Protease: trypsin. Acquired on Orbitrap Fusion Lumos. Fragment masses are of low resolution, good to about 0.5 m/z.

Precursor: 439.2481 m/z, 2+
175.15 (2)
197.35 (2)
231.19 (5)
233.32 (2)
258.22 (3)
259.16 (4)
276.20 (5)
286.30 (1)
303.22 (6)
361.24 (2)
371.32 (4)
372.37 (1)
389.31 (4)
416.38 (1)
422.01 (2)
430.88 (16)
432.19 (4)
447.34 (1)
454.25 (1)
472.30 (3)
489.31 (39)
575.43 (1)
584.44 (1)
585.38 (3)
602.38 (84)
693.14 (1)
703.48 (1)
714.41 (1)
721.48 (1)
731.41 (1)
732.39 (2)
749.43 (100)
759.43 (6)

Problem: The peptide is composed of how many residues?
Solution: 8 residues long.

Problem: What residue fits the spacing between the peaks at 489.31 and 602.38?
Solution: The separation is 113.07, consistent with leucine or isoleucine (L/I) at residue mass 113.08.

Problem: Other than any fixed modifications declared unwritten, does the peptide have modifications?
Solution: No, nothing to report.

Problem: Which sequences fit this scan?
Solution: KFIGEGAR, 0.99

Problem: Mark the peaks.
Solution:
y1	175.15
b2-H2O	258.22
b2-NH3	259.16
b2	276.20
y3	303.22
a3	361.24
b3-H2O	371.32
b3	389.31
y4	432.19
y5-NH3	472.30
y5	489.31
y6-NH3	585.38
y6	602.38
y7-NH3	732.39
y7	749.43

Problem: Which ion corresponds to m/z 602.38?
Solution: The annotation at m/z 602.38 is y6, which stands for the last 6 residues (IGEGAR), charge 1+.

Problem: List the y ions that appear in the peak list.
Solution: y1, y3, y4, y5, y6 and y7.

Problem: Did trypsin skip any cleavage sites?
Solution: Yes; the enzyme missed 1, after K1.

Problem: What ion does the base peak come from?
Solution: Identity of m/z 749.43: y7 - the last 7 residues (FIGEGAR), charge 1+.